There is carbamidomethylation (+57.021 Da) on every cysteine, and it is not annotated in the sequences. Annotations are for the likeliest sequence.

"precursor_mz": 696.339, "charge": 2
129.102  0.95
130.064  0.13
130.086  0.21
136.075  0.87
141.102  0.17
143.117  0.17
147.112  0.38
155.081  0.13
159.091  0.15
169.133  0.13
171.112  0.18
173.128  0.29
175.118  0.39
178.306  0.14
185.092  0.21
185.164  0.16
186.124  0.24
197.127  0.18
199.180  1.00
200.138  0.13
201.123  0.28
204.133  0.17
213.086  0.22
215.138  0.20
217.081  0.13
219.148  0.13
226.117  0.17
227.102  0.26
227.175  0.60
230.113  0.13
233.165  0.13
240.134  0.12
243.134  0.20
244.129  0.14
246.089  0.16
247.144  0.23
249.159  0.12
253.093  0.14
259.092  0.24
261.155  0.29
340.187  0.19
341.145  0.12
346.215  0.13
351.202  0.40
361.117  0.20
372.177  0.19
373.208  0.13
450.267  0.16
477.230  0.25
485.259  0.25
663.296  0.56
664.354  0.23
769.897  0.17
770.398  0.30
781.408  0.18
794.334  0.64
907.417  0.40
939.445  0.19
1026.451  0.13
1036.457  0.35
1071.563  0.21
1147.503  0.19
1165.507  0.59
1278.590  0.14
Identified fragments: 147.112 -> y1 | 261.155 -> y2 | 477.230 -> y4 | 663.296 -> y6 | 794.334 -> y7 | 907.417 -> y8 | 1036.457 -> y9 | 1165.507 -> y10 | 1278.590 -> y11 | 227.175 -> b2 | 485.259 -> b4 | 129.102 -> y1-H2O | 130.086 -> y1-NH3 | 244.129 -> y2-NH3 | 199.180 -> a2 | 372.177 -> int LEE
Best candidate: LLEEIMGESENK - high, 99%
Mods: none
Calculated mass: 1390.6650 Da
Neutral mass: 1390.663 Da

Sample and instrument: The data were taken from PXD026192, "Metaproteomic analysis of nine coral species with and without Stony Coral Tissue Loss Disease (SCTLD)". Enzyme: trypsin. Source instrument: Orbitrap Fusion Lumos.